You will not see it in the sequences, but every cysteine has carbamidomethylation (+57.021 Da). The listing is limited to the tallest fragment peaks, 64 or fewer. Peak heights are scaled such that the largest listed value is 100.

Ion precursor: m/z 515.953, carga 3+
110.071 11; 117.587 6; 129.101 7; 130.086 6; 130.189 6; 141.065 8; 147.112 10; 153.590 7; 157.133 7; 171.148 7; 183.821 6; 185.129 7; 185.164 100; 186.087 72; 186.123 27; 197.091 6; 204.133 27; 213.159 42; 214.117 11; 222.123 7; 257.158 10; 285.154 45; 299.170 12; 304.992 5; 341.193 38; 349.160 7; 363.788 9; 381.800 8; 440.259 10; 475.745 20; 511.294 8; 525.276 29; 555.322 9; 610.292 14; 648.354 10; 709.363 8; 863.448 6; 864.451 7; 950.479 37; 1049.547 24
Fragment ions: y1 +K at 147.112; y2 +G at 204.133; y3 +H at 341.193; y4 +V at 440.259; y5 +A at 511.294; y6 +H at 648.354; y8 +SQ at 863.448; y9 +S at 950.479; y9 2+ at 475.745; y10 +V at 1049.547; y10 2+ at 525.276; b2 +VL at 213.159; y1-H2O at 129.101; y1-NH3 at 130.086; y2-H2O at 186.123; a2 at 185.164; internal LA-CO at 157.133; internal LA at 185.129; internal AN at 186.087; internal NV at 214.117; internal ANV at 285.154; internal LAN at 299.170; immonium H at 110.071
Potential peptides:
- VLANVVSSQHAVHGK (99%)
Formula: C67H112N22O20; Bond coverage: 10 of 14; From protein: tRNA N6-adenosine threonylcarbamoyltransferase (gcp, A0A0K2GC22); Protein positions: 36-50; Protein's organism: Nitrospira moscoviensis; Observed mass: 1544.837 Da; Residues whose order the peaks leave open: V1-L2, A3-V5, S8-Q9

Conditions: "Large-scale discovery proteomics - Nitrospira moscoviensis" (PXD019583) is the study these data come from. Material from Nitrospira moscoviensis was analysed. Recorded for this sample: run type: fraction series; strain: M-1; genome: NZ_CP011801.1; material: cells; medium: NOB mineral salts medium with nitrite; setting: membrane bioreactor, steady state; extract: soluble protein fraction, high pH reversed-phase fractionated; fraction: high pH fraction 6. enzyme=trypsin. Mass spectrometer used: Q Exactive.